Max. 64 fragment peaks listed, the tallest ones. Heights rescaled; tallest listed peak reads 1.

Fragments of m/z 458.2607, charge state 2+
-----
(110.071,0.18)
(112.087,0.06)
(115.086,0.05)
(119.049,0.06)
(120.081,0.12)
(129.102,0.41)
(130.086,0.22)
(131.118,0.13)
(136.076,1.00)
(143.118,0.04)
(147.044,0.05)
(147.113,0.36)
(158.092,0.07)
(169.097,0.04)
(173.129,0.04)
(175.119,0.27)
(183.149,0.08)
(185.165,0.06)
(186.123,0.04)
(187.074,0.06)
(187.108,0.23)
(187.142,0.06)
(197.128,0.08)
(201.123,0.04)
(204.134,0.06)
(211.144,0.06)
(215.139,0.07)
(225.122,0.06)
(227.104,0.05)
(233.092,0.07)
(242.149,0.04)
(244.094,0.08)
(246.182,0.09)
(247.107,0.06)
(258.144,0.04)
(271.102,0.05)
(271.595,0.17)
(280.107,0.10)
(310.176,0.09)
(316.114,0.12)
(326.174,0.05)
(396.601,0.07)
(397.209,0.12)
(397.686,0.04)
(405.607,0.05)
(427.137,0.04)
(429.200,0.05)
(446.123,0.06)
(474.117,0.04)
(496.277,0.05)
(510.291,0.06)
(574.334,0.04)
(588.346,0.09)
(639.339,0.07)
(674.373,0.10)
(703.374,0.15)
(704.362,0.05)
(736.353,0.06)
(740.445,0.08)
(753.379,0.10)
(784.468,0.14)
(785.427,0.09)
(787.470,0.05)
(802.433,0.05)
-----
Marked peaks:
- y(1)-H2O, 129.102
- y(1), 147.113
- y(1)-NH3, 130.086
- y(6), 674.373
- y(2), 246.182
- b(2)-NH3, 225.122
- y(7), 802.433
- b(2), 242.149
Ranking:
1. LQDAEIVK - 0.90
Calculated monoisotopic mass: 914.5073 Da | Intensity explained: 20% | Cleavages seen: 4 of 7 | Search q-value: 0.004 | Neutral mass: 914.507 Da
Another precursor seems to contribute: YNELSYK [z=2] - y(2) 310.176, y(3) 397.209, y(4) 510.291, y(5) 639.339, y(6) 753.379

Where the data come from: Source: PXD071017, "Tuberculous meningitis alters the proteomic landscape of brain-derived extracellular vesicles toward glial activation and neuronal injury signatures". Origin (species): Oryctolagus cuniculus. Sample details: material: brain-derived extracellular vesicles. The proteins underwent trypsin digestion. Instrument | Orbitrap Exploris 240.